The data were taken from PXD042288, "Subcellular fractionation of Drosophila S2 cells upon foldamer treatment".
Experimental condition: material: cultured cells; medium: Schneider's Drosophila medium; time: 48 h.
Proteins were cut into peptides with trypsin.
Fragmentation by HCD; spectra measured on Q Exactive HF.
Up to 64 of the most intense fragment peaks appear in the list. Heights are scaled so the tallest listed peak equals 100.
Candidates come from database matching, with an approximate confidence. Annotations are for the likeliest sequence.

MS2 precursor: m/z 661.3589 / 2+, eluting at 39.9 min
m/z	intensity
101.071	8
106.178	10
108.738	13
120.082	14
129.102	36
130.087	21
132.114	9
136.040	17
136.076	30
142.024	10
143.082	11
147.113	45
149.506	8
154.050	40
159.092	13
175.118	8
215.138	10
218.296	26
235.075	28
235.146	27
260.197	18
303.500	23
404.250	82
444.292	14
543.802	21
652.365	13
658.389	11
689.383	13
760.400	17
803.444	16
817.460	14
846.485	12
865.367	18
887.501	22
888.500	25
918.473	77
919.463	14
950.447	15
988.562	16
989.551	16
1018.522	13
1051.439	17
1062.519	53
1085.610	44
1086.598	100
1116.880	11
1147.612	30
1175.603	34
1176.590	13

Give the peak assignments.
  147.113 y1 +K
  260.197 y2 +L
  404.250 y4 +SG
  689.383 y7 +GLD
  803.444 b7
  918.473 b8 +D
  1062.519 b10 +SG
  1175.603 b11 +L
  129.102 y1-H2O
  130.087 y1-NH3
  1147.612 a11
  652.365 parent-H2O++
  120.082 immonium F

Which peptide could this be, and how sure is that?
#1 FRSEIGLDSGLK - near certain

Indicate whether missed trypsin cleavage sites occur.
Missed cleavage count: 1; located after R2.